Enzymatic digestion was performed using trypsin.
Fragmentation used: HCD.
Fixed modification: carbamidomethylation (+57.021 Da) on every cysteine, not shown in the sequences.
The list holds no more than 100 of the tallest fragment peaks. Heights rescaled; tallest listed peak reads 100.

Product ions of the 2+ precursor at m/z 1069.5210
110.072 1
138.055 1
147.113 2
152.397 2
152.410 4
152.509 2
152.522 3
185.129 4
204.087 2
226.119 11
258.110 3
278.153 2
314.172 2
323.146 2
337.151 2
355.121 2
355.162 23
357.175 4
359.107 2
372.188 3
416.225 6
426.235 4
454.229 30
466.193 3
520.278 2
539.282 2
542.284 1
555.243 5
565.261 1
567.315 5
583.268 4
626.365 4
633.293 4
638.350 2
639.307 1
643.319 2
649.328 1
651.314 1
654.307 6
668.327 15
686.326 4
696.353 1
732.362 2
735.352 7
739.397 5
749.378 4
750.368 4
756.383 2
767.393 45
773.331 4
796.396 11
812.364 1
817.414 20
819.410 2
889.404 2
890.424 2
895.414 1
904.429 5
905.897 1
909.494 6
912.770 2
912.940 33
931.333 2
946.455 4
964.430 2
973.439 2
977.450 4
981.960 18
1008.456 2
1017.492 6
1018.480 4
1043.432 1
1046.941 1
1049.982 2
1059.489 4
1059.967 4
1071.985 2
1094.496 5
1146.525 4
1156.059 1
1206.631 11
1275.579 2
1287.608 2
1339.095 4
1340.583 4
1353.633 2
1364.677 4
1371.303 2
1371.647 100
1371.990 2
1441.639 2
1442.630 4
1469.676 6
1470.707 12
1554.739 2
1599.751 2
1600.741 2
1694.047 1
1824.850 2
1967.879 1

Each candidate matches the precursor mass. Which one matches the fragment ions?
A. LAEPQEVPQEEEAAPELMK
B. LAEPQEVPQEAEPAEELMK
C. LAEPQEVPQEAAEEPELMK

Answer B: LAEPQEVPQEAEPAEELMK. The b and y ion matches total 17 for A, 20 for B and 18 for C.

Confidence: 99%
Ions assigned:
147.113: y1
185.129: b2
226.119: internal PQ
258.110: internal QE
278.153: y2
314.172: b3
337.151: internal EPQ-H2O
355.162: internal EPQ
357.175: internal QEV
454.229: internal PQEV
520.278: y4
539.282: b5
555.243: internal PQEAE
565.261: y10-NH3²⁺
649.328: y5
668.327: b6
686.326: y12²⁺
739.397: a7
749.378: b7-H2O
750.368: b7-NH3
767.393: b7
817.414: y7
904.429: y16-NH3²⁺
912.940: y16²⁺
946.455: y8
977.450: y17²⁺
1017.492: y9
1146.525: y10
1353.633: y12-H2O
1371.647: y12
1470.707: y13
1599.751: y14
1600.741: b15-H2O
1824.850: y16